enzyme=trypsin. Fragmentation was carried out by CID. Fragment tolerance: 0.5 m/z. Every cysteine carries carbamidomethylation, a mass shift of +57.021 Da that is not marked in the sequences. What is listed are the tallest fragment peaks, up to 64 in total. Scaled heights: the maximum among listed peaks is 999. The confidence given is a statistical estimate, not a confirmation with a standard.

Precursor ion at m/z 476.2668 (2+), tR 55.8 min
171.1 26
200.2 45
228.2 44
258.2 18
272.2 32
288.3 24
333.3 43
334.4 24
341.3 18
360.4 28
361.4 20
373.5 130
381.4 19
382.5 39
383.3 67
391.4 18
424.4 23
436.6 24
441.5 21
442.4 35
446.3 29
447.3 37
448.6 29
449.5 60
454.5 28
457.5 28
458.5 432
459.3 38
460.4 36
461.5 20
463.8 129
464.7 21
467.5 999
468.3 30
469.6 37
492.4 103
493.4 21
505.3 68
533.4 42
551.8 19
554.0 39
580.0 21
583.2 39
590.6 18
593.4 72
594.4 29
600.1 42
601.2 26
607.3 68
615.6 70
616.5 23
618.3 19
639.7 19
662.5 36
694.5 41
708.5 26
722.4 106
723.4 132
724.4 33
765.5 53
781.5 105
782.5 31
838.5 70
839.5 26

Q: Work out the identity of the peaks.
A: 288.3 (y2), 492.4 (y4), 593.4 (y5), 694.5 (y6), 781.5 (y7), 838.5 (y8), 171.1 (b2), 258.2 (b3), 442.4 (b5-H2O), 467.5 (p-H2O++), 493.4 (y4 isotope), 594.4 (y5 isotope), 782.5 (y7 isotope), 839.5 (y8 isotope)

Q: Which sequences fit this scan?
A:
#1 IGSTTGFLR 98%

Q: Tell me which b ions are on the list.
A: b2 and b3.

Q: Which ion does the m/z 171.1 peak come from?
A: The signal at m/z 171.1 corresponds to b2, namely the first 2 residues (IG), charge 1+.

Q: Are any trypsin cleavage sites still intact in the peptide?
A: No, none.

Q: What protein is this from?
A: Phosphonoacetaldehyde hydrolase (A0A8W8LAN9), residues 132 to 140; number of other genes with the same peptide: 3.